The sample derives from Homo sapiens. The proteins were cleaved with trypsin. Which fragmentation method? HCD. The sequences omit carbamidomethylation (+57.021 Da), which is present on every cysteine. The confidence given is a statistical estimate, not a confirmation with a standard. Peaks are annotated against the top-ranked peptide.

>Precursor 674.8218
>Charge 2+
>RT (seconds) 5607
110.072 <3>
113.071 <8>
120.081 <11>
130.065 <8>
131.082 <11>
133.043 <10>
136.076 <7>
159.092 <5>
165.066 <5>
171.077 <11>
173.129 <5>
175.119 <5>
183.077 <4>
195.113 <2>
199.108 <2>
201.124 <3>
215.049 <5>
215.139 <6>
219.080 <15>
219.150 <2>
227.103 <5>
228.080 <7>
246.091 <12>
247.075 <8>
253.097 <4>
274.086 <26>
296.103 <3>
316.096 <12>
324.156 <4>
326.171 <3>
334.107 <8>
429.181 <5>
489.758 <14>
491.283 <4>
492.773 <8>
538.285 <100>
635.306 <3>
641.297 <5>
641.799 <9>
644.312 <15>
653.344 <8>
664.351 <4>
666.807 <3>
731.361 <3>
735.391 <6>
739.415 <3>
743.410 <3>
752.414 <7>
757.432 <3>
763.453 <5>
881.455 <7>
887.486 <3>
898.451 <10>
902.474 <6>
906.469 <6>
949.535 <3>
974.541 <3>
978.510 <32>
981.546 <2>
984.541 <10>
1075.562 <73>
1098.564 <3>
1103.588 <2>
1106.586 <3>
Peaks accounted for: 133.04 (imm. C(cam)), 136.08 (imm. Y), 175.12 (y1), 195.11 (internal PP), 199.11 (internal PE-CO), 227.10 (internal PE), 246.09 (a2), 274.09 (b2), 324.16 (internal PPE), 326.17 (internal PEV), 489.76 (y8^2+), 538.29 (y9^2+), 653.34 (y5), 735.39 (y6-NH3), 752.41 (y6), 881.46 (y7), 978.51 (y8), 1075.56 (y9)
Peptide: [Acetyl]-ACPPEVYAIMR [90%]
Molecular formula: C59H93N15O17S2
Calculated monoisotopic mass: 1347.6315 Da
Species: Homo sapiens
Measured neutral mass: 1347.629 Da